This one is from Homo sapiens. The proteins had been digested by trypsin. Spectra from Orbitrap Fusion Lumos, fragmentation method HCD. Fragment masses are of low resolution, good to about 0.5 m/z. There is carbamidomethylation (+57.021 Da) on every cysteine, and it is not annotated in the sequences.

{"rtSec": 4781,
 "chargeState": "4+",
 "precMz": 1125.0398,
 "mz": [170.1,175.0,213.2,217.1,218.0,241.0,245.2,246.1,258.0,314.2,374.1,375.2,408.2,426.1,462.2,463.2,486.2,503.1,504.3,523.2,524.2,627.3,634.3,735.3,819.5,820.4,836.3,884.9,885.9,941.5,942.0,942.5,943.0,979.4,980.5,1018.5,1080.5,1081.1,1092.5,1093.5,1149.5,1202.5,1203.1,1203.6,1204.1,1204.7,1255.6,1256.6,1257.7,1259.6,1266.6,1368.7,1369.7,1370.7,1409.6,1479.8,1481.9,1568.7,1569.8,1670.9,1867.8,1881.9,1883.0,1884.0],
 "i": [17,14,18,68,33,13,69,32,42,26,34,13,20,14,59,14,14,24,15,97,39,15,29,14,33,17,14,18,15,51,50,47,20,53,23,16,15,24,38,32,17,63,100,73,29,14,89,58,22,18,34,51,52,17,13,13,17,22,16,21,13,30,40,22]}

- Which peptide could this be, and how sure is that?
  * NMQEPIALHEMDTSNGVLLPFYDPDTSIIYLCGKGDSSIR: firm

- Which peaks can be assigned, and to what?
  1255.6 y11 | 1202.5 y21²⁺ | 462.2 y4 | 1256.6 y11 13C | 979.4 y9 | 1369.7 y12 13C | 941.5 y17²⁺ | 1368.7 y12 | 1883.0 y17 13C | 1092.5 y10 | 374.1 b3 | 1266.6 a11 | 819.5 y8 | 1093.5 y10 13C | 1881.9 y17 | 634.3 y6 | 503.1 b4 | 980.5 y9 13C | 1568.7 y14 | 884.9 b16²⁺ | 1481.9 y13 | 820.4 y8 13C | 1569.8 y14 13C | 1080.5 y19²⁺ | 175.0 y1 | 463.2 y4 13C | 486.2 b4-NH3 | 1867.8 b17 | 375.2 y3 | 1409.6 b12

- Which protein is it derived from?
  Coronin-1C (CORO1C, Q9ULV4), residues 252 to 291.

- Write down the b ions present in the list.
  b3, b4, b12, b16 and b17.

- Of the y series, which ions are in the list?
  y1, y3, y4, y6, y8, y9, y10, y11, y12, y13, y14, y17, y19 and y21.